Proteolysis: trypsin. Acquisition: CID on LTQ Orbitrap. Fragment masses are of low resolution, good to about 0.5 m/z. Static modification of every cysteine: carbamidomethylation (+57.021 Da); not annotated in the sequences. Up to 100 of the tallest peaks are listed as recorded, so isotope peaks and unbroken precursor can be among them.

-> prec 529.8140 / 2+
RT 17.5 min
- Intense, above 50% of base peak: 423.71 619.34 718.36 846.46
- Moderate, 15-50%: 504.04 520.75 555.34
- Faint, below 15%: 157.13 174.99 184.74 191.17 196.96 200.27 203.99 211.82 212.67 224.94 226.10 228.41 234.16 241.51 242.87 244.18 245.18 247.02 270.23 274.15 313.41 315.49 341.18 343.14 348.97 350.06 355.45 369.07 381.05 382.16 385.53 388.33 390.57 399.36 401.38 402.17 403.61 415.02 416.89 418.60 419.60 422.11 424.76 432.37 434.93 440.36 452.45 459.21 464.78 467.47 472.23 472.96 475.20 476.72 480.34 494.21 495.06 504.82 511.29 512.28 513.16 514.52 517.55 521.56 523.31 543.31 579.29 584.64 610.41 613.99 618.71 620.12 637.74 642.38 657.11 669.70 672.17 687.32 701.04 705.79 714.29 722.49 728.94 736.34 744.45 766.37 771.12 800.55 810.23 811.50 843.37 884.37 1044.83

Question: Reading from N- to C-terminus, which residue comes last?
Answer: Arginine (R)

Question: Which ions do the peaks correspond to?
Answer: 174.99 y1, 619.34 y5, 718.36 y6, 846.46 y7, 423.71 y7^2, 480.34 y8^2, 440.36 b4, 555.34 b5, 642.38 b6, 884.37 b8, 157.13 y1-18, 520.75 p-18^2

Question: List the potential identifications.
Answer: VIKVDSIER (confident)

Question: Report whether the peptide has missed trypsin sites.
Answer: After K3; 1 in total.

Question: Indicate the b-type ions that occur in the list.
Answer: b4, b5, b6 and b8.